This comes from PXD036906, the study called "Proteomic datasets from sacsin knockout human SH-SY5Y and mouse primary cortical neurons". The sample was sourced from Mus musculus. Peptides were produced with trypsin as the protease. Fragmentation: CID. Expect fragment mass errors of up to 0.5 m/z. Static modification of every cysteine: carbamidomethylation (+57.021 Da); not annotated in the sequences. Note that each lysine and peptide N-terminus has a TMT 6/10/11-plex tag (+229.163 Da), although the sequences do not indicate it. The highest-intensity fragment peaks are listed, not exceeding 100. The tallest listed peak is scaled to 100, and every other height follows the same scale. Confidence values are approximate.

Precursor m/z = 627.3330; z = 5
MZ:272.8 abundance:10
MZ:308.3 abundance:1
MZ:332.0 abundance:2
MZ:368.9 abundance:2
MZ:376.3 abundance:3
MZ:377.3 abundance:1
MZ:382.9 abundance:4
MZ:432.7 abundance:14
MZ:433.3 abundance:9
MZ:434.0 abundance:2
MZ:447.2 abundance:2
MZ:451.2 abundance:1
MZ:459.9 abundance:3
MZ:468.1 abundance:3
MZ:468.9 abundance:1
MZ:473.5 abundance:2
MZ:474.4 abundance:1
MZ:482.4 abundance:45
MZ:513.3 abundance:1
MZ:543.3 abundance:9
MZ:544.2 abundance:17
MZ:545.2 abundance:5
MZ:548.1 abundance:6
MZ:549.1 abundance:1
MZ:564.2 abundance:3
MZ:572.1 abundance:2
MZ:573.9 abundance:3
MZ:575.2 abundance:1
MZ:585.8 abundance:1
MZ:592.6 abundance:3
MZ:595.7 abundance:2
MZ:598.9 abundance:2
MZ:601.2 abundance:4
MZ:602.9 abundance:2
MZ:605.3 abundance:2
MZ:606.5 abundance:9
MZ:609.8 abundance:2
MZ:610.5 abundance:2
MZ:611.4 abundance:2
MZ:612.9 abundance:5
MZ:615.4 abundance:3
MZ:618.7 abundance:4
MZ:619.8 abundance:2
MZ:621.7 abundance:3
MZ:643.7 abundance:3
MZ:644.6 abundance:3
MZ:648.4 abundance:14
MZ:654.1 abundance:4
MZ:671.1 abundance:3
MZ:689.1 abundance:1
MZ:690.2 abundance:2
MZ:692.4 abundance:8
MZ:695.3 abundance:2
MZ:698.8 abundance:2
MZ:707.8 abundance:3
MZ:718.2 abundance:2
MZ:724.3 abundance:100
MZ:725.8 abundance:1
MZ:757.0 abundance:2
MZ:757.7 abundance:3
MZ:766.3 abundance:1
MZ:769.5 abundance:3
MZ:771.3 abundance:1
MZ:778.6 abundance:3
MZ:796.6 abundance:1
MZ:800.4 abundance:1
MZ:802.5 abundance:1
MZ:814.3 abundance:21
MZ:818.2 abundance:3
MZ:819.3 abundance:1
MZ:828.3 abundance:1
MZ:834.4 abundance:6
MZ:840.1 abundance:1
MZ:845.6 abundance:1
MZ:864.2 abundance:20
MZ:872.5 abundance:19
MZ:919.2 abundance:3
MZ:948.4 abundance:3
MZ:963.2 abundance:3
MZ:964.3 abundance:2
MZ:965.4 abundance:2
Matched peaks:
| m/z | ion |
|---|---|
| 272.8 | y3++ |
| 376.3 | y1 |
| 377.3 | y1 iso1 |
| 432.7 | b5++ |
| 447.2 | y2 |
| 482.4 | b6++ |
| 544.2 | y3 |
| 545.2 | y3 iso1 |
| 615.4 | y4 |
| 724.3 | y18+++ |
| 864.2 | b5 |
Candidate sequences:
- TQYNQVPSEDFERAPQSPTLAPAK - 0.90
Modified residues: only the fixed ones; Chemical formula: C133[13C]8H220N34[15N]2O44; Calculated mass: 3131.6293 Da; Intensity explained: 48%; Backbone bonds with an ion: 6 of 23; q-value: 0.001; Protein's organism: Mus musculus; Stretches of unproven order: T1-Q5, P7-L20